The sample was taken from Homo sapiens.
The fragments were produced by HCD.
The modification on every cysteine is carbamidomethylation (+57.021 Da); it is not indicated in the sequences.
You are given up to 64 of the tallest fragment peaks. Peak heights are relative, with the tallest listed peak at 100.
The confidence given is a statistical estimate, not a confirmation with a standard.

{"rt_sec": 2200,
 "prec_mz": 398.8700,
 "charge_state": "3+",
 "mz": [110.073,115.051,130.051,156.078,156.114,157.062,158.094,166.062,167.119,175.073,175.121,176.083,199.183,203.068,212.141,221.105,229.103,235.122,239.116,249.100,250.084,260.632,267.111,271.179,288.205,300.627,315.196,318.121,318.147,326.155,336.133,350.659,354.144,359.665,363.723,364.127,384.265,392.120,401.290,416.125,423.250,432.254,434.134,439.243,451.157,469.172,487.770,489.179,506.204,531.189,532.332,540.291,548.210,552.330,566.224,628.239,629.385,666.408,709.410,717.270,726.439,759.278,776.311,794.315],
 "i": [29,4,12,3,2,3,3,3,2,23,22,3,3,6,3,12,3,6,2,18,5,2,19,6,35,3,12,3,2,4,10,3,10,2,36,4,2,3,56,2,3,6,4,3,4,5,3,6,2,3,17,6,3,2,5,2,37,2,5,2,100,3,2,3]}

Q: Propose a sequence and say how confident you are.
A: DSEHPPMILR
Reliability: secure, 99%
Other possibilities: n/a

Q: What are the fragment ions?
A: 110.073 = immonium H, 158.094 = y1-NH3, 175.073 = a2, 175.121 = y1, 203.068 = b2, 229.103 = int(PM), 235.122 = int(HP), 239.116 = int(EH-CO), 249.100 = int(EH-H2O), 267.111 = int(EH), 271.179 = y2-NH3, 288.205 = y2, 315.196 = y5++, 326.155 = int(PPM), 336.133 = int(SEH-H2O), 354.144 = int(SEH), 363.723 = y6++, 384.265 = y3-NH3, 401.290 = y3, 432.254 = y7++, 439.243 = int(PPMI), 451.157 = b4-H2O, 469.172 = b4, 487.770 = y8-H2O++, 532.332 = y4, 540.291 = y9++, 548.210 = b5-H2O, 552.330 = int(PPMIL), 566.224 = b5, 629.385 = y5, 709.410 = y6-NH3, 726.439 = y6, 776.311 = b7-H2O, 794.315 = b7

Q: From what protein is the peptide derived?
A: WD repeat domain phosphoinositide-interacting protein 2 (WIPI2, Q9Y4P8), residues 443 to 452.